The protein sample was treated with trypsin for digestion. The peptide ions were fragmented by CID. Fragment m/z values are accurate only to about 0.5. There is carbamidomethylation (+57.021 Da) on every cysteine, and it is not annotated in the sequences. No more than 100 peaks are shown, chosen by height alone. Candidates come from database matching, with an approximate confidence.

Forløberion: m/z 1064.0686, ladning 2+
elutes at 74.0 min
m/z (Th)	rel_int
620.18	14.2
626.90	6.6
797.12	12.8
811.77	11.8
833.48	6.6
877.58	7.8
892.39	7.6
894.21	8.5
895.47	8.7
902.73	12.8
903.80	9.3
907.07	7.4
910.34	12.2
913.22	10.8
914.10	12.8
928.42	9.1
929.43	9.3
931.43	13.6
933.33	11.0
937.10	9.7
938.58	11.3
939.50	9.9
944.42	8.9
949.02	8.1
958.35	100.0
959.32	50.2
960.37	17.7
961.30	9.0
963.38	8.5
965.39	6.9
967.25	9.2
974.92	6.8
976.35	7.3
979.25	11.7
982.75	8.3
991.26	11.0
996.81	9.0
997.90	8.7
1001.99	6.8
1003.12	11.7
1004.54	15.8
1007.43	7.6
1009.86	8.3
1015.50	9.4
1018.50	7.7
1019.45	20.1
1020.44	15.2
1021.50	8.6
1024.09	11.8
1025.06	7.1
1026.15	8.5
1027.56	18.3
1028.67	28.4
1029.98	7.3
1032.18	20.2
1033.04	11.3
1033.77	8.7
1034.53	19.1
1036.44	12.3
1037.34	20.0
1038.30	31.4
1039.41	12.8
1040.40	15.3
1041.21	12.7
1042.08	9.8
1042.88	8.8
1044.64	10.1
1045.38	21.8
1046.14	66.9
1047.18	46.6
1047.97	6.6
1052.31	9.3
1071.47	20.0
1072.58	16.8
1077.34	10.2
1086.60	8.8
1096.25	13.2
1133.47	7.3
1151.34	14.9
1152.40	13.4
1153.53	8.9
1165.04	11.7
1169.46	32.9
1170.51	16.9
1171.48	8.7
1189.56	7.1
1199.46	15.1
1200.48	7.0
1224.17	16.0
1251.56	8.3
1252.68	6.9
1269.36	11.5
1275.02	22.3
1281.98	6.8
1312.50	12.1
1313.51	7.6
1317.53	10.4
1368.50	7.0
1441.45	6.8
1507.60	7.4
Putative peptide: ETLSLAAELQLPQISSAEAR
Confidence: highly likely, 90%
Modifications: none | Theoretical neutral mass: 2126.1219 Da | Precursor mass error: +0.3 ppm | Bond coverage: 7 of 19 | Neutral mass: 2126.123 Da
Labelled peaks:
958.35  y9
959.32  y9 iso1
1169.46  b11
1071.47  y10
1170.51  b11 iso1
1072.58  y10 iso1
1199.46  y11
620.18  y6
910.34  b9-H2O
1312.50  y12
928.42  b9
949.02  y18²⁺
1313.51  y12 iso1
892.39  y17²⁺
1507.60  b14
1200.48  y11 iso1